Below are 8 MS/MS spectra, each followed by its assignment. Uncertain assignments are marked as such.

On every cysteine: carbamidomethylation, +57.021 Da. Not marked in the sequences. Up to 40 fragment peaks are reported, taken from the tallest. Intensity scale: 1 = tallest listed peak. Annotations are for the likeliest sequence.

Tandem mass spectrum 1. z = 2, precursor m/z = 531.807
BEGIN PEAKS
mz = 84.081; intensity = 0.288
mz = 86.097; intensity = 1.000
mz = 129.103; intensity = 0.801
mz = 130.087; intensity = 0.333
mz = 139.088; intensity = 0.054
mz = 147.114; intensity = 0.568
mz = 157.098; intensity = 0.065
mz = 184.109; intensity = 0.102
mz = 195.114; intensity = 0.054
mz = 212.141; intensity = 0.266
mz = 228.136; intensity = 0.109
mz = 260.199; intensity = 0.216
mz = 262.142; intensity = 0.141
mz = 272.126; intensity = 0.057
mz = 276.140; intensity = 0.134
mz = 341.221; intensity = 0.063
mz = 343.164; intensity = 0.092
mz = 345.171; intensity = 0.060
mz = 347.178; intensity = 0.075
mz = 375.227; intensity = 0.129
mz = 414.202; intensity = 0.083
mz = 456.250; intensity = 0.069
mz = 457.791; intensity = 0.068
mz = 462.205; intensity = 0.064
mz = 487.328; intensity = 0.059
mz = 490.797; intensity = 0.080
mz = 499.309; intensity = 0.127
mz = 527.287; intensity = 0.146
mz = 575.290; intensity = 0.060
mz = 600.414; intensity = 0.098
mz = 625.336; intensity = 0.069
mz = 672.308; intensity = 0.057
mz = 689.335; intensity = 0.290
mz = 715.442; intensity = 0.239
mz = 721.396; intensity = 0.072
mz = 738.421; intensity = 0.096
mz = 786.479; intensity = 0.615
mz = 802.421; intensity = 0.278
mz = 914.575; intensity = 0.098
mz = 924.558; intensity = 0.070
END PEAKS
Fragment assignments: Imm-L/I = 86.097, y1-H2O = 129.103, y7 = 786.479, y1 = 147.114, y1-NH3 = 130.087, b6 = 689.335, Imm-K-NH3 = 84.081, b7 = 802.421, b2-CH4SO = 212.141, y6 = 715.442, y2 = 260.199, b2 = 276.140, precursor-CH4SO++ = 499.309, internal LN = 228.136, y5 = 600.414, y8 = 914.575, b7-CH4SO = 738.421, internal DLN = 343.164, internal ADLN = 414.202, b3 = 347.178, internal DLNL = 456.250, b6-CH4SO = 625.336, y8++ = 457.791, b4 = 462.205, internal LNL = 341.221, b6++ = 345.171, b5 = 575.290, y4 = 487.328, b6-NH3 = 672.308
Peptide call: M[+15.9949]KADLNLIK via the M+1 peak (99%)
Modifications: oxidation on M1

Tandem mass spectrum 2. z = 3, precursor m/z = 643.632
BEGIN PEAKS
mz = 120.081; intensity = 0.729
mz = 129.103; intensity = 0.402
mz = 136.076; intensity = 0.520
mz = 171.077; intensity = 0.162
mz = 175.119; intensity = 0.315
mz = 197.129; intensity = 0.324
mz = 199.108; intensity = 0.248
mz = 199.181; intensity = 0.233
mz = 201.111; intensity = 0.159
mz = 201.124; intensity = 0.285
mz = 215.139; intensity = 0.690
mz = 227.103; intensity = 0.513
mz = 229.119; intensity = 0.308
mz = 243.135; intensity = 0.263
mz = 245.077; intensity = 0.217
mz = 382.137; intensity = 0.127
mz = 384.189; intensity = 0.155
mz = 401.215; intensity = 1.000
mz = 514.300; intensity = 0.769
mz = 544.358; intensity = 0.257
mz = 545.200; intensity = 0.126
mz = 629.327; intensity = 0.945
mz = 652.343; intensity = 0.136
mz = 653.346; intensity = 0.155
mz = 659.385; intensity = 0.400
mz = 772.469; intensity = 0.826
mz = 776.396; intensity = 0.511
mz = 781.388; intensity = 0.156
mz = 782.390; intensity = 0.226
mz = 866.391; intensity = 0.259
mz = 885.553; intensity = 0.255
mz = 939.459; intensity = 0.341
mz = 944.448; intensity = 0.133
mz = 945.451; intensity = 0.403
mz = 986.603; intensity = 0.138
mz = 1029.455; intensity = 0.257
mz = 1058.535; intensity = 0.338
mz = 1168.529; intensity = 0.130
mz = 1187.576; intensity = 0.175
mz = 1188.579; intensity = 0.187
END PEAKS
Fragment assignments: y3 = 401.215, y5 = 629.327, y4 = 514.300, Imm-F = 120.081, internal LE-CO = 215.139, Imm-Y = 136.076, internal PE = 227.103, y6 = 776.396, y7 = 939.459, y1 = 175.119, internal DL = 229.119, internal DL-CO = 201.124, internal LE = 243.135, internal PE-CO = 199.108, y3++ = 201.111, y3-NH3 = 384.189, y9 = 1168.529
Peptide call: [+42.0106]-ELLESM[+15.9949]DNYFDLPER (90%)
Modifications: acetylation on the N-terminus and oxidation on M6

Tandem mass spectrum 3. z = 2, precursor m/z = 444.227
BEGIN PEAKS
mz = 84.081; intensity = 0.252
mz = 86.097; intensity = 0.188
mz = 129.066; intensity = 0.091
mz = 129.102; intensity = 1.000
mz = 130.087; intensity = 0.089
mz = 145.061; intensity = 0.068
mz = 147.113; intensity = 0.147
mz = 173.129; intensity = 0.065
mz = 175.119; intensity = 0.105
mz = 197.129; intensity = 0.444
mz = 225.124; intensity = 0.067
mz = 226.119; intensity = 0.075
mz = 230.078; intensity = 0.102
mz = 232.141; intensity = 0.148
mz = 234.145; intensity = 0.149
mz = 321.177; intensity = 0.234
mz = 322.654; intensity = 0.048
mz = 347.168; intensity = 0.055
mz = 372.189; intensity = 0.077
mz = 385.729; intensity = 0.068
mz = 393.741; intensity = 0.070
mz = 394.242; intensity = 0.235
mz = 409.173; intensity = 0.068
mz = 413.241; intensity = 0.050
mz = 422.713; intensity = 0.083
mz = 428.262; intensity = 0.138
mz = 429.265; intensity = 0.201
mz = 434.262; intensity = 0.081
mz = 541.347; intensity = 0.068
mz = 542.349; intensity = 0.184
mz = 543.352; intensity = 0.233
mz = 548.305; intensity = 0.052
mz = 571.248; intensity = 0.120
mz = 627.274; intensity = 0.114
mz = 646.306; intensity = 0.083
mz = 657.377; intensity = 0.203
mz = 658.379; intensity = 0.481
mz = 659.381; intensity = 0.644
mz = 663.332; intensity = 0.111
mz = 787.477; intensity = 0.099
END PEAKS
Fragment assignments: y1-H2O = 129.102, a2 = 197.129, Imm-K-NH3 = 84.081, y3 = 321.177, Imm-L/I = 86.097, y2 = 234.145, y1 = 147.113, y6 = 663.332, y1-NH3 = 130.087, y6-NH3 = 646.306, y4 = 434.262, b2 = 225.124, y5 = 548.305
Peptide call: [-18.0106]-EIDNLSSK (99%)
Modifications: cyclisation to pyroglutamate on the N-terminus

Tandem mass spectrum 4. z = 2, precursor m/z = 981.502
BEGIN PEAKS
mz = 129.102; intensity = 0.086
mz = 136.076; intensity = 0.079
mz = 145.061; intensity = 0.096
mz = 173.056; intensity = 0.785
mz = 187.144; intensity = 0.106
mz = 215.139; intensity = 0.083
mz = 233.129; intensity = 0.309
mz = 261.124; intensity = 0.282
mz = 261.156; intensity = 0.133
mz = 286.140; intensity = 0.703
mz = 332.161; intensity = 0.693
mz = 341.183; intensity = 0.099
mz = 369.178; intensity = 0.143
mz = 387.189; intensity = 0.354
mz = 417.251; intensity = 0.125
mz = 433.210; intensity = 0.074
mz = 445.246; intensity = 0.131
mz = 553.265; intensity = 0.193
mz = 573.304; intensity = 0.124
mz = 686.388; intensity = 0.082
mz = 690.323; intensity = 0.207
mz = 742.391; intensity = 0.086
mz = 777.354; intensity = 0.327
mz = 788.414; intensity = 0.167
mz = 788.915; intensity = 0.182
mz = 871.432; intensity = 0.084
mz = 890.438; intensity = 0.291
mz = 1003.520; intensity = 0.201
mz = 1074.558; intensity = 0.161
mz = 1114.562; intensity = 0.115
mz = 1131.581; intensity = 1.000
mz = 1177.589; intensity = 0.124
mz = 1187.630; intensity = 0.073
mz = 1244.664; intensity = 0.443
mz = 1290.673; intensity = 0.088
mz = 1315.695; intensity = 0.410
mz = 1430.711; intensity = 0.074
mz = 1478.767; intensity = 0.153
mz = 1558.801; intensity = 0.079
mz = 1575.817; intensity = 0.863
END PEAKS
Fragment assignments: y10 = 1131.581, y14 = 1575.817, internal PYA = 332.161, y11 = 1244.664, y12 = 1315.695, y6 = 777.354, internal PY-CO = 233.129, y7 = 890.438, internal PY = 261.124, y5 = 690.323, y8 = 1003.520, y4 = 553.265, y14++ iso1 = 788.915, y14++ = 788.414, y9 = 1074.558, y13 = 1478.767, y2 = 261.156, internal PYAI = 445.246, internal PYAIGA = 573.304, y10-NH3 = 1114.562, internal LT-CO = 187.144, y1-H2O = 129.102, internal LT = 215.139, y14-NH3 = 1558.801, Imm-Y = 136.076, internal TPYA = 433.210
Peptide call: [+42.0106]-ELTPYAIGAILSHYENK via the M+1 peak (99%)
Modifications: acetylation on the N-terminus

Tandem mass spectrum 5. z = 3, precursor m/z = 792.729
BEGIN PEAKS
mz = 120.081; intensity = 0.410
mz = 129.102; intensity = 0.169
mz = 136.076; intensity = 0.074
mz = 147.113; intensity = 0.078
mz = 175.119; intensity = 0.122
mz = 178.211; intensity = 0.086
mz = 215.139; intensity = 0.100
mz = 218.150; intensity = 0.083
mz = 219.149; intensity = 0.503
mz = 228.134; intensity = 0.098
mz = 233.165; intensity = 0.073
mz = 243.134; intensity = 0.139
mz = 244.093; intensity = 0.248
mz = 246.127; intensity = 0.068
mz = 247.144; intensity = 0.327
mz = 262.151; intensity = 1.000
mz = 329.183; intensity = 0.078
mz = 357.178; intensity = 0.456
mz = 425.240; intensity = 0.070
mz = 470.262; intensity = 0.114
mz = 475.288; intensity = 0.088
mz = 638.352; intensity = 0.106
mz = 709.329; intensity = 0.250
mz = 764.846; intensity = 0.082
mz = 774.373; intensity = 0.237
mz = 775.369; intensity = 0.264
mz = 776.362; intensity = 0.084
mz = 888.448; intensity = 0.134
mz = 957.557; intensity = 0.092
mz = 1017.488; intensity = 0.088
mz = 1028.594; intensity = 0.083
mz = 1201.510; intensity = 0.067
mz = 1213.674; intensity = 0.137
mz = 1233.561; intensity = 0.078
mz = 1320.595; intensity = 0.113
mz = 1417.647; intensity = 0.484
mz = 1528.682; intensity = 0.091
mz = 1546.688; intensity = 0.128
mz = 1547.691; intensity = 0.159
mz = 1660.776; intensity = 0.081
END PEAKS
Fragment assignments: a2 = 219.149, y12 = 1417.647, internal INE = 357.178, Imm-F = 120.081, b2 = 247.144, y12++ = 709.329, internal NE = 244.093, y1-H2O = 129.102, y13 iso1 = 1547.691, internal EL = 243.134, y7 = 888.448, y13 = 1546.688, internal INEL = 470.262, y11 = 1320.595, y5 = 638.352, internal EL-CO = 215.139, internal IN = 228.134, y13-H2O = 1528.682, y8 = 1017.488, y4 = 475.288, y2 = 218.150, y13-H2O++ = 764.846, y10 = 1233.561, y3-H2O = 329.183, y1 = 147.113, Imm-Y = 136.076
Peptide call: VFINELIEPSSEESYYKEAK via the M+1 peak (90%)
Modifications: none

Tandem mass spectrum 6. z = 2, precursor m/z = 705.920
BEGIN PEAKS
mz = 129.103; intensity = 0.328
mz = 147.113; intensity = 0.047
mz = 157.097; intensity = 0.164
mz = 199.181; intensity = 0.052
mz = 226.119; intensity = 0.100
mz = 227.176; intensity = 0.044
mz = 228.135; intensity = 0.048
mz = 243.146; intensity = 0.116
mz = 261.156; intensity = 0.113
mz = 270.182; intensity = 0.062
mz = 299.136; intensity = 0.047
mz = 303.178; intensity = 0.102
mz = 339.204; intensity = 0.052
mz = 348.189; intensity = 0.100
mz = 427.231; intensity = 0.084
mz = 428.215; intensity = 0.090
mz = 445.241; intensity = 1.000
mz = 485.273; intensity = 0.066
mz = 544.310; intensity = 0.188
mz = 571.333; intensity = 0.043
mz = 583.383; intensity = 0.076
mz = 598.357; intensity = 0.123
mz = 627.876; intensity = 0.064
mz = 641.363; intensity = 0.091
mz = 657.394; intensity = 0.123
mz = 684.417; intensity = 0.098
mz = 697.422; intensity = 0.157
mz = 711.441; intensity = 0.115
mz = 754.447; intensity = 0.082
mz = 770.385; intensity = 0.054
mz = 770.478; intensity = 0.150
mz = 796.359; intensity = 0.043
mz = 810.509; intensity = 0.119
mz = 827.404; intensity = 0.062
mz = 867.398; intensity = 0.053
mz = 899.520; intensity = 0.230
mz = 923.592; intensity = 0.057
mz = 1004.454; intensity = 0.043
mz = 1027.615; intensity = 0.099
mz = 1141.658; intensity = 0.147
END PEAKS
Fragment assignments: y4 = 445.241, y1-H2O = 129.103, y8 = 899.520, y5 = 544.310, y7 = 770.478, y10 = 1141.658, y6 = 657.394, y2-H2O = 243.146, y2 = 261.156, y3 = 348.189, y9 = 1027.615, y4-NH3 = 428.215, y4-H2O = 427.231, internal INKE = 485.273, y11++ = 627.876, internal II-CO = 199.181, internal IN = 228.135, internal PSN = 299.136, y1 = 147.113, internal II = 227.176, y10++ = 571.333
Peptide call: [+42.0106]-IINKEIIVPSNK via the M+1 peak (90%)
Modifications: acetylation on the N-terminus

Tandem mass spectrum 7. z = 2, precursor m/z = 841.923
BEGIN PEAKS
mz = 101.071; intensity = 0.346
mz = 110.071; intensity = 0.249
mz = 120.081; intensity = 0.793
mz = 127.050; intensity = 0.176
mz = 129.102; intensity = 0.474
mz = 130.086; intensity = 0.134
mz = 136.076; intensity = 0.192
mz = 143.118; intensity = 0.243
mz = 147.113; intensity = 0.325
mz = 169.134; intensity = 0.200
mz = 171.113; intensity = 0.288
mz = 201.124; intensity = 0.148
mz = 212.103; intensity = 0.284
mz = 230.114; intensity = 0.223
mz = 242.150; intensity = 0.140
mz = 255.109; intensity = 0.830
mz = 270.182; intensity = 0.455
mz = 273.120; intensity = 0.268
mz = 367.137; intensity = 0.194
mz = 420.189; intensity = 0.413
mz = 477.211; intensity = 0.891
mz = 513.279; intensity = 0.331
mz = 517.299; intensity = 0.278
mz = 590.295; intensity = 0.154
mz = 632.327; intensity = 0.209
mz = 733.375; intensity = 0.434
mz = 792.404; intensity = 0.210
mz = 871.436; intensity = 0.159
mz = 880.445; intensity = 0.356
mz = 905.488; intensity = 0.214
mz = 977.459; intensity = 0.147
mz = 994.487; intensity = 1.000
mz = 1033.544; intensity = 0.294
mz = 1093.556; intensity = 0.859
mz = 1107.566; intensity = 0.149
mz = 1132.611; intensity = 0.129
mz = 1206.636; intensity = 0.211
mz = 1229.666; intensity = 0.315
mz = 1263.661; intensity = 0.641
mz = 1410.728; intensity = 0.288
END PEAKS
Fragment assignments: y8 = 994.487, y9 = 1093.556, Imm-F = 120.081, y11 = 1263.661, y1-H2O = 129.102, internal GLV = 270.182, y6 = 733.375, y7 = 880.445, Imm-Q = 101.071, y1 = 147.113, internal GL = 171.113, y12 = 1410.728, y4 = 517.299, internal GL-CO = 143.118, y10 = 1206.636, y5 = 632.327, y8-NH3 = 977.459, internal QI = 242.150, y1-NH3 = 130.086
Peptide call: [+42.0106]-TQ[+0.9840]FGLVNFTDEQIK (90%)
Modifications: acetylation on the N-terminus and deamidation on Q2

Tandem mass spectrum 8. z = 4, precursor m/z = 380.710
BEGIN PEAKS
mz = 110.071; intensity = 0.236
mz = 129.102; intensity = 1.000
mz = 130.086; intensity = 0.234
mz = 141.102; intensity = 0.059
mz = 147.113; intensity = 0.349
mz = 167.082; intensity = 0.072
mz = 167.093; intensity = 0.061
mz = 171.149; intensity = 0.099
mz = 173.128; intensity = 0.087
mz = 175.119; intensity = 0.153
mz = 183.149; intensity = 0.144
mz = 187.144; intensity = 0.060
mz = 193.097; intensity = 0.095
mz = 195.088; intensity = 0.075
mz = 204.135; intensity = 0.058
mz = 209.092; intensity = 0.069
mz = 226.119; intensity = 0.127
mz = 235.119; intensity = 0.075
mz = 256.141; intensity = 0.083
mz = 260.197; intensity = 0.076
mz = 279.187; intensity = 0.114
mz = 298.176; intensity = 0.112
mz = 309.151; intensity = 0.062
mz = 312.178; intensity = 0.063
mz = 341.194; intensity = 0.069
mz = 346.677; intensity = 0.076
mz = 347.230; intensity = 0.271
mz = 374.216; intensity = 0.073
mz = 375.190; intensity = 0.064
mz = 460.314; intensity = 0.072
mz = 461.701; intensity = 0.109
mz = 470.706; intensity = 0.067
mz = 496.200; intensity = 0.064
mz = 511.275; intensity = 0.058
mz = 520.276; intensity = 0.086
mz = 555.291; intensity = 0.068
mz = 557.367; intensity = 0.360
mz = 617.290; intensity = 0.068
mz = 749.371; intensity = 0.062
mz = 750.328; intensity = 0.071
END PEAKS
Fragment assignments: nothing assigned
Peptide call: no peptide assigned

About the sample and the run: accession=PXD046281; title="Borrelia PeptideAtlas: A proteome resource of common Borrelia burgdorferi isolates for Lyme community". This one is from Borreliella burgdorferi. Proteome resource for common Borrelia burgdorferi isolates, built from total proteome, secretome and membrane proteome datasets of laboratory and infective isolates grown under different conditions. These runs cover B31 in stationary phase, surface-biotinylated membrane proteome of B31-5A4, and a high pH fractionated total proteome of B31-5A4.